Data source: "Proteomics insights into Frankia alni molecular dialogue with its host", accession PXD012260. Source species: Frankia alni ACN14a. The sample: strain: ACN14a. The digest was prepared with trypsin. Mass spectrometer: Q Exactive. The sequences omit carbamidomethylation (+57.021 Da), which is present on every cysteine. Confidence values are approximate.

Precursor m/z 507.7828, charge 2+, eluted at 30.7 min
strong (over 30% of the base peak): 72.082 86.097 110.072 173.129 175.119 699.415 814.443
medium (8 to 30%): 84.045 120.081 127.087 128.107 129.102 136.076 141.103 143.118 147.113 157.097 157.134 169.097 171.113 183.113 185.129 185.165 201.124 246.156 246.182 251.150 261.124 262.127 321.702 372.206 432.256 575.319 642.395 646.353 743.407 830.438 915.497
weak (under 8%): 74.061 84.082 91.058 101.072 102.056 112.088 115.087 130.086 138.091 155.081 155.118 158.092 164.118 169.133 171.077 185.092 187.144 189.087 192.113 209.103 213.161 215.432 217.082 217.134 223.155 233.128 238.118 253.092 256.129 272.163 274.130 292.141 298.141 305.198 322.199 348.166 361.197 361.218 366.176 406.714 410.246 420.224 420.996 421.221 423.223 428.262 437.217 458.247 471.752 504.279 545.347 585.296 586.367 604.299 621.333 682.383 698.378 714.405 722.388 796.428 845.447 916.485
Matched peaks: {"y1+": 175.119, "y3+": 361.218, "y4+": 432.256, "y5+": 545.347, "y6+": 642.395, "y6++": 321.702, "y7+": 699.415, "y8+": 814.443, "y9+": 915.497, "y9++": 458.247, "b2+": 201.124, "y1-NH3+": 158.092, "y7-NH3+": 682.383, "y8-H2O+": 796.428, "b2-H2O+": 183.113, "b3-H2O+": 298.141, "a2+": 173.129, "int. GP-CO": 127.087, "int. GP": 155.081, "int. LA-CO": 157.134, "int. LA": 185.129, "int. TD-CO": 189.087, "int. TD": 217.082, "int. LAS": 272.163, "immonium V": 72.082, "immonium T": 74.061, "immonium L/I": 86.097, "immonium R-NH3": 112.088}
Ranking:
  VTDGPLASVR - confident
Modifications: none; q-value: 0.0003; Species: Frankia alni; Observed mass: 1013.551 Da; Order not fixed by the main ion series: S8-V9